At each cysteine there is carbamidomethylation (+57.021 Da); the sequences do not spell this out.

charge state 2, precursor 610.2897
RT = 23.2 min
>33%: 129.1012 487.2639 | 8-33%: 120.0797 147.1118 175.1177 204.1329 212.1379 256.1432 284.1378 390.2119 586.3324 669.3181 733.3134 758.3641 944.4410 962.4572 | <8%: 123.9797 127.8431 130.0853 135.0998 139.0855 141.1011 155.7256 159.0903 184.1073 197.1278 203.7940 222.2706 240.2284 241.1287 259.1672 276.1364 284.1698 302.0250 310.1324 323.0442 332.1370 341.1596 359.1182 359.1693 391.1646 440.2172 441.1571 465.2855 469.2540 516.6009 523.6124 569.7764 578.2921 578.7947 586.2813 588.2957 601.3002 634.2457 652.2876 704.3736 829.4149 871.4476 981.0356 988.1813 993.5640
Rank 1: M[+15.9949]KDNEVPWGK - secure
Molecular formula: C53H82N14O17S
Error: -4.5 ppm
Intensity explained: 66%
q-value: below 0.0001
Protein's organism: Flavobacterium johnsoniae
Neutral mass: 1218.565 Da
Assignments:
m/z 487.26: y4
m/z 129.10: y1-H2O
m/z 204.13: y2
m/z 944.44: y8
m/z 733.31: b6
m/z 390.21: y3
m/z 284.14: internal-PW
m/z 147.11: y1
m/z 212.14: b2-CH4SO
m/z 586.33: y5
m/z 256.14: internal-PW-CO
m/z 669.32: b6-CH4SO
m/z 469.25: y4-H2O
m/z 276.14: b2
m/z 634.25: b5
m/z 578.79: precursor-CH4SO 2+ iso1
m/z 341.16: internal-PWG
m/z 359.12: internal-DNE
m/z 829.41: y7
m/z 578.29: precursor-CH4SO 2+
m/z 197.13: internal-VP
m/z 391.16: b3
m/z 159.09: imm. W
m/z 130.09: y1-NH3

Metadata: This one is from Flavobacterium johnsoniae UW101. Conditions of this sample: strain: UW101; material: soluble fraction; extract: SDS-PAGE gel bands, trypsin digest. Peptides were generated by digestion with trypsin. Measured on Orbitrap Fusion Lumos.